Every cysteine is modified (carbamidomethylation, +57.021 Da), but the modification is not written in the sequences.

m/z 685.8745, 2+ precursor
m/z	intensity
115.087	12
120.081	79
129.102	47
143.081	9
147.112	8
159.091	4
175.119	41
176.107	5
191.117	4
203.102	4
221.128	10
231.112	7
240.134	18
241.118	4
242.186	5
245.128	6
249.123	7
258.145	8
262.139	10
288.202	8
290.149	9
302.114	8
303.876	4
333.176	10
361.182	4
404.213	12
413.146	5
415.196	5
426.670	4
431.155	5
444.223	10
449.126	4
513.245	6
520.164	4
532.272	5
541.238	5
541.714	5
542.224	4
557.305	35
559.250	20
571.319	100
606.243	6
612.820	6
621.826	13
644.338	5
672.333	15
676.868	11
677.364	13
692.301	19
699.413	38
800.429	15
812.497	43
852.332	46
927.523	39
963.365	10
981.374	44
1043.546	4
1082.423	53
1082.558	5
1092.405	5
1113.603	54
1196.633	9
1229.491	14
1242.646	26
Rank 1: KEWDLKPIADR [99%]
Modifications: none | Explained intensity: 55% | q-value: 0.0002 | Organism: Homo sapiens | Order not fixed by the main ion series: P7-I8
Explained peaks: y5 = 571.32, y9 = 1113.60, y7 = 812.50, y1 = 175.12, y8 = 927.52, y6 = 699.41, y9^2+ = 557.31, y10 = 1242.65, b4 = 559.25, b2-H2O = 240.13, b6 = 800.43, b5 = 672.33, prec-NH3^2+ = 677.36, y10^2+ = 621.83, prec-H2O^2+ = 676.87, b3 = 444.22, y2 = 290.15, b10 = 1196.63, internal WD = 302.11, b2 = 258.15, y10-H2O^2+ = 612.82, internal LK = 242.19, b4-H2O = 541.24, a5 = 644.34, internal EWD = 431.16, internal WDL = 415.20, internal EWD-H2O = 413.15, y3 = 361.18, b4-NH3 = 542.22, b2-NH3 = 241.12, immonium W = 159.09

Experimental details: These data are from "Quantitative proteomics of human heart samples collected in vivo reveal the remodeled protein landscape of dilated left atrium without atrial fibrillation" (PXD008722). The sample analysed here came from Homo sapiens. The proteins were cleaved with trypsin. The fragmentation method was HCD, and the measurements were made on Q Exactive.